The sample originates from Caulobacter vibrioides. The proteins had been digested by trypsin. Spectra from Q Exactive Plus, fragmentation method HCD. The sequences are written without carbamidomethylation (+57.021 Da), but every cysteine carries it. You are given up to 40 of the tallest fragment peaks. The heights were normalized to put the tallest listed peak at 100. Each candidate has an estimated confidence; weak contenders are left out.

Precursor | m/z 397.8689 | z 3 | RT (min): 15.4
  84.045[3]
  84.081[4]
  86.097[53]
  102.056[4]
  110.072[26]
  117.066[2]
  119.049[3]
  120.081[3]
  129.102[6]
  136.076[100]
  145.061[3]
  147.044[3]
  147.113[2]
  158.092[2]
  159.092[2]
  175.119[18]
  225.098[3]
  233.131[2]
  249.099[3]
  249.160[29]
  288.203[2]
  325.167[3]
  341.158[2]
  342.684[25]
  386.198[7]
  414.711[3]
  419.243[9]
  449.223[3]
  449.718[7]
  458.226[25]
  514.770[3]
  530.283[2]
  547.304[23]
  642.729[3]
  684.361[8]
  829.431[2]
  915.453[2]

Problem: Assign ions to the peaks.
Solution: {"y1": 175.119, "y2": 288.203, "y3": 419.243, "y4": 547.304, "y5": 684.361, "y5(2+)": 342.684, "y6(2+)": 386.198, "y7(2+)": 414.711, "y8": 915.453, "y8(2+)": 458.226, "y9(2+)": 514.770, "y1-17": 158.092, "y8-18(2+)": 449.223, "y8-17(2+)": 449.718, "a2": 249.160, "int(SG-28)": 117.066, "int(SG)": 145.061, "int(SH)": 225.098, "imm. Q-17": 84.045, "imm. L/I": 86.097, "imm. H": 110.072, "imm. Y": 136.076}

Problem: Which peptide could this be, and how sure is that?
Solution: YISGSHQMLR
Estimated probability: 99%